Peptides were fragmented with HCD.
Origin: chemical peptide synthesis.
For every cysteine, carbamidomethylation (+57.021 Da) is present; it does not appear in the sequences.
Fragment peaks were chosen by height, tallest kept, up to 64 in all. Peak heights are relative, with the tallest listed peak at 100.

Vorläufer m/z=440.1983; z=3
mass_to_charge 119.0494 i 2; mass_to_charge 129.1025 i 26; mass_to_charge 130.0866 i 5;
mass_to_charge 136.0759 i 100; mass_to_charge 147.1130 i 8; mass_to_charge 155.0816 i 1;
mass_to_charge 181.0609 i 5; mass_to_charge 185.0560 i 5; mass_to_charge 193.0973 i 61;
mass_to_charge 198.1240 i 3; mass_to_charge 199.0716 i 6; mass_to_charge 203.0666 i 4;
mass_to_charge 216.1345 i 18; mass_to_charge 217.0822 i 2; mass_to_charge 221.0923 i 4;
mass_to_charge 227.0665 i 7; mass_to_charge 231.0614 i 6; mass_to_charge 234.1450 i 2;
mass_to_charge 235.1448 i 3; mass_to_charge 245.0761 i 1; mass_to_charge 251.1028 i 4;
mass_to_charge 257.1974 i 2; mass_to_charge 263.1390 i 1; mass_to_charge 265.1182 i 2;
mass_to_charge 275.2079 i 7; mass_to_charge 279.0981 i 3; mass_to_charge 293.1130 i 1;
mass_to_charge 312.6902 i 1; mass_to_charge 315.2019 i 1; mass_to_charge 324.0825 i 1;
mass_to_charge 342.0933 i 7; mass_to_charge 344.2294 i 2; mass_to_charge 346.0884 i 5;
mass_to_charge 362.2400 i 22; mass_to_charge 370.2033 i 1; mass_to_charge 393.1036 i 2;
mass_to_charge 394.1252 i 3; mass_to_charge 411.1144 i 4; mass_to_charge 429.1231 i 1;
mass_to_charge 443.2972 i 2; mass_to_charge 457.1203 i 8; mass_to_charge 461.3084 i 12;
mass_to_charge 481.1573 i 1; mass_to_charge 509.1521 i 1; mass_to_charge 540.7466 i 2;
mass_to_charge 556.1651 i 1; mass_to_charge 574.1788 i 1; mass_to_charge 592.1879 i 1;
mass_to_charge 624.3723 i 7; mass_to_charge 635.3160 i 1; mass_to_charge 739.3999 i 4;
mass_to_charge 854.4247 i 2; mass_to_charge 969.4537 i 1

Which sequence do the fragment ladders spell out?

Precursor m/z 440.1983 at 3+ works out to 1317.573 Da neutral mass.

y ions read from the C-terminal end; the starting point is water plus a proton (19.018):
y1 147.1130: +128.0952 = K
y2 275.2079: +128.0949 = K
y3 362.2400: +87.0321 = S
y4 461.3084: +99.0684 = V
y5 624.3723: +163.0639 = Y
y6 739.3999: +115.0276 = D
y7 854.4247: +115.0248 = D
y8 969.4537: +115.0290 = D
Gap between the last y ion and the whole peptide (MH+): 349.13 = possibly W + Y

Result: <349.13>DDDYVSKK, incomplete where a mass is shown.

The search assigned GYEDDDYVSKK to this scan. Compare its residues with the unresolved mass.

349.13 = GYE (calculated 349.127)
The peptide's calculated mass is 1317.572 Da.

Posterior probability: 99%
Fragment matches: 147.1130 = y1 | 275.2079 = y2 | 362.2400 = y3 | 461.3084 = y4 | 624.3723 = y5 | 312.6902 = y5++ | 739.3999 = y6 | 370.2033 = y6++ | 854.4247 = y7 | 969.4537 = y8 | 221.0923 = b2 | 129.1025 = y1-H2O | 130.0866 = y1-NH3 | 257.1974 = y2-H2O | 344.2294 = y3-H2O | 443.2972 = y4-H2O | 540.7466 = y9-H2O++ | 193.0973 = a2 | 198.1240 = internal SK-H2O | 203.0666 = internal DD-CO | 216.1345 = internal SK | 217.0822 = internal ED-CO | 227.0665 = internal ED-H2O | 231.0614 = internal DD | 235.1448 = internal YV-CO | 245.0761 = internal ED | 251.1028 = internal DY-CO | 263.1390 = internal YV | 265.1182 = internal YE-CO | 279.0981 = internal DY | 293.1130 = internal YE | 315.2019 = internal VSK | 346.0884 = internal DDD | 394.1252 = internal DDY | 509.1521 = internal DDDY | 136.0759 = immonium Y